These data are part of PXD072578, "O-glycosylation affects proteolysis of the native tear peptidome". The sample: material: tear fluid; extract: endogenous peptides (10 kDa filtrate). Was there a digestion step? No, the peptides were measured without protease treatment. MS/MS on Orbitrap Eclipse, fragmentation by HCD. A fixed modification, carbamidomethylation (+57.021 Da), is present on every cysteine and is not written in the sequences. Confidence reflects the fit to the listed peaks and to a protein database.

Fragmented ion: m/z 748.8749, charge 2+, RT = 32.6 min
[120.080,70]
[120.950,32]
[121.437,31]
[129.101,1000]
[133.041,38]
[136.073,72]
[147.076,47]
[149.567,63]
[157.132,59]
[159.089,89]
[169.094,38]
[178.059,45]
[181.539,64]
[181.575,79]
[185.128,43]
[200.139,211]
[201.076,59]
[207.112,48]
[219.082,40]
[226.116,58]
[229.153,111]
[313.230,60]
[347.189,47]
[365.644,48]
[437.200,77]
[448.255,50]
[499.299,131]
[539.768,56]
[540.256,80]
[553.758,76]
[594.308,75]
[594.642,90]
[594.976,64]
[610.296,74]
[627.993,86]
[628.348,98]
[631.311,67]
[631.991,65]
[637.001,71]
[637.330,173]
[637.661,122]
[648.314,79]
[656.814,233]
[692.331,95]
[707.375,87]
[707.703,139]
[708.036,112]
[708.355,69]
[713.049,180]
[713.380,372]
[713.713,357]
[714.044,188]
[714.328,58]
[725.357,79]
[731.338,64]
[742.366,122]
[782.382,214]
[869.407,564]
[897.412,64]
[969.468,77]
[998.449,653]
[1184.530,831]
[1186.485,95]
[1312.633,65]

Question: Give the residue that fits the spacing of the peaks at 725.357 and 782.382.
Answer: They sit 57.025 apart, and that matches glycine (G) (residue mass 57.021).

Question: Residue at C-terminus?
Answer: T, threonine.

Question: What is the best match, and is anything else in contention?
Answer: {"LAKWESGYNTRAT": "99%"}

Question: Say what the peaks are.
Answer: 136.073 immonium Y; 157.132 a2; 159.089 immonium W; 185.128 b2; 448.255 y4; 499.299 b4; 628.348 b5; 648.314 y11-NH3²⁺; 656.814 y11²⁺; 692.331 y12²⁺; 725.357 y6; 782.382 y7; 869.407 y8; 998.449 y9; 1184.530 y10; 1312.633 y11

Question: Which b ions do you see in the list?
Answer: b2, b4 and b5.

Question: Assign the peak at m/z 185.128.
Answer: The identity of the m/z 185.128 peak is b2: the first 2 residues (LA), charge 1+.

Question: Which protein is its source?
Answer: Lysozyme C (LYZ, P61626), residues 49 to 61.

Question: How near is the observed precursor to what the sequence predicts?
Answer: The calculated m/z comes out at 748.8782, for an error of -4.5 ppm.